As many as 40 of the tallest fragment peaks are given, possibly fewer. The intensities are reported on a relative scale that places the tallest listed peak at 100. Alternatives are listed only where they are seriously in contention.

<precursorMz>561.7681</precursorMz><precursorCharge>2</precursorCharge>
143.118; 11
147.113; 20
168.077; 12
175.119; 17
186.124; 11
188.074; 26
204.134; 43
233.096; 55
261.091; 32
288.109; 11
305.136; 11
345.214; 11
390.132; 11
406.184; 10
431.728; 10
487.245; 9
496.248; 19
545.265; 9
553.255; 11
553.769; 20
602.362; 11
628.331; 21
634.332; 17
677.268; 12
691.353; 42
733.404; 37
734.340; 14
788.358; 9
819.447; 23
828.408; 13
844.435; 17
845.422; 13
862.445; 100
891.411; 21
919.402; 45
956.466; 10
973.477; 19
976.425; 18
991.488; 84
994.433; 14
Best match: MEEMRLEGK
Reliability: 0.99
Mods: none; Matched intensity: 67%; Measured neutral mass: 1121.522 Da
Fragment assignments:
143.118; 11 "?"
147.113; 20 "y1"
168.077; 12 "?"
175.119; 17 "?"
186.124; 11 "y2-H2O"
188.074; 26 "?"
204.134; 43 "y2"
233.096; 55 "a2"
261.091; 32 "b2"
288.109; 11 "?"
305.136; 11 "?"
345.214; 11 "?"
390.132; 11 "b3"
406.184; 10 "?"
431.728; 10 "y7²⁺"
487.245; 9 "y8-H2O²⁺"
496.248; 19 "y8²⁺"
545.265; 9 "?"
553.255; 11 "p-NH3²⁺"
553.769; 20 "?"
602.362; 11 "y5"
628.331; 21 "?"
634.332; 17 "?"
677.268; 12 "b5"
691.353; 42 "?"
733.404; 37 "y6"
734.340; 14 "?"
788.358; 9 "?"
819.447; 23 "?"
828.408; 13 "?"
844.435; 17 "y7-H2O"
845.422; 13 "y7-NH3"
862.445; 100 "y7"
891.411; 21 "a7"
919.402; 45 "b7"
956.466; 10 "?"
973.477; 19 "y8-H2O"
976.425; 18 "b8"
991.488; 84 "y8"
994.433; 14 "?"

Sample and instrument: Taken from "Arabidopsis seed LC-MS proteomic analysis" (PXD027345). The sample analysed here came from Arabidopsis thaliana. Sample details: strain: Columbia-0; material: germinating seeds; genotype: wild type; extract: total protein, chloroform/methanol precipitation, tryptic digest. The protease here was trypsin. Spectra were recorded on Q Exactive HF using HCD fragmentation.